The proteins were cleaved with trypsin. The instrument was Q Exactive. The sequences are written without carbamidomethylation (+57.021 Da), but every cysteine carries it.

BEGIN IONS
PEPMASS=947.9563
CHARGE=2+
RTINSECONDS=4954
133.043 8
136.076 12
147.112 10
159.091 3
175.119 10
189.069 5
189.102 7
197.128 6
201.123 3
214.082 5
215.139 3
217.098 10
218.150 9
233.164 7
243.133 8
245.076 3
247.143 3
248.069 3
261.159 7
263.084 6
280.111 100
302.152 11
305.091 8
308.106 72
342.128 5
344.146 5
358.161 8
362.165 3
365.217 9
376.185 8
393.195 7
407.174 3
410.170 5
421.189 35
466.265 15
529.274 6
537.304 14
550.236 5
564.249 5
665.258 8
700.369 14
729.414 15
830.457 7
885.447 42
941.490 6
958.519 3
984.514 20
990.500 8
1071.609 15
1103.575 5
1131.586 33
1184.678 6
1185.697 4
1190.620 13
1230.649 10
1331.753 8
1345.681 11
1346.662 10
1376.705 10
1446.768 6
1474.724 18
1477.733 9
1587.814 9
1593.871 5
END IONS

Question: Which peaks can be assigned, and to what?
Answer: [(147.11, "y1"), (218.15, "y2"), (365.22, "y3"), (466.27, "y4"), (537.30, "y5"), (700.37, "y6"), (885.45, "y8"), (984.51, "y9"), (1131.59, "y10"), (1230.65, "y11"), (1345.68, "y12"), (1474.72, "y13"), (1587.81, "y14"), (308.11, "b2"), (421.19, "b3"), (550.24, "b4"), (665.26, "b5"), (201.12, "y2-NH3"), (133.04, "a1"), (280.11, "a2"), (393.20, "a3"), (215.14, "int. IE-CO"), (233.16, "int. FI-CO"), (243.13, "int. IE"), (245.08, "int. ED"), (247.14, "int. VF"), (261.16, "int. FI"), (344.15, "int. EDV"), (358.16, "int. IED"), (136.08, "Imm-Y")]

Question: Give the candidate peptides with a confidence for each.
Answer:
* CFIEDVFVGQYATFAK [confident, 99%]
Likely also present: SCGLTWSINMELSALGR [z=2] - y1 175.12, b2 248.07, b3 305.09, y9 990.50, y11 1190.62, y12 1376.71